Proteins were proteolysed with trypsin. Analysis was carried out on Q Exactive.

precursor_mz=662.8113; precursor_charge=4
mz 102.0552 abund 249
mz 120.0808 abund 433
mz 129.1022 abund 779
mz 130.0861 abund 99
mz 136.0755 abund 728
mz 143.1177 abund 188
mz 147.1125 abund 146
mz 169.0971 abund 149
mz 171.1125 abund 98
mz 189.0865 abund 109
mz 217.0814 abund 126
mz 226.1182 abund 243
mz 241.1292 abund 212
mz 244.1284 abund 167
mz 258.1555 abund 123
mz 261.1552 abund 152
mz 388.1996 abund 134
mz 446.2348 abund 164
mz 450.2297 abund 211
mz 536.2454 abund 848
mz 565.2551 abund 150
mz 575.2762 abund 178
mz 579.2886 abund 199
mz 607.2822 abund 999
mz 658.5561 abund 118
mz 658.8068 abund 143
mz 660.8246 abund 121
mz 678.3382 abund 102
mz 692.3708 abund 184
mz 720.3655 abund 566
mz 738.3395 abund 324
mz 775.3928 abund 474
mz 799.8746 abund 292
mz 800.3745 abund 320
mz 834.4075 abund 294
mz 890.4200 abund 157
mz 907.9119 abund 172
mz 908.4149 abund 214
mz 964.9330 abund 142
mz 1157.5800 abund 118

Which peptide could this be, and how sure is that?
1) TRYDALNSEFDKLNNEYENANK (99%)

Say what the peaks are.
[(102.06, "immonium E"), (120.08, "immonium F"), (129.10, "y1-H2O"), (130.09, "y1-NH3"), (136.08, "immonium Y"), (147.11, "y1"), (189.09, "internal SE-CO"), (217.08, "internal SE"), (241.13, "b2-NH3"), (244.13, "y2-NH3"), (258.16, "b2"), (261.16, "y2"), (446.23, "y4"), (536.25, "b4"), (575.28, "y5"), (579.29, "a5"), (607.28, "b5"), (658.56, "p-NH3++++"), (658.81, "p-NH3++++ 13C"), (692.37, "a6"), (720.37, "b6"), (738.34, "y6"), (799.87, "y13++"), (800.37, "y13++ 13C"), (834.41, "b7"), (907.91, "y15++"), (908.41, "y15++ 13C"), (964.93, "y16++")]

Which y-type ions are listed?
y1, y2, y4, y5, y6, y13, y15 and y16.

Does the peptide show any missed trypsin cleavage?
After R2 and K12; 2 in total.

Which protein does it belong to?
Major antigen (Bma-lfi-1.2, A0A4E9EQ38), residues 763 to 784.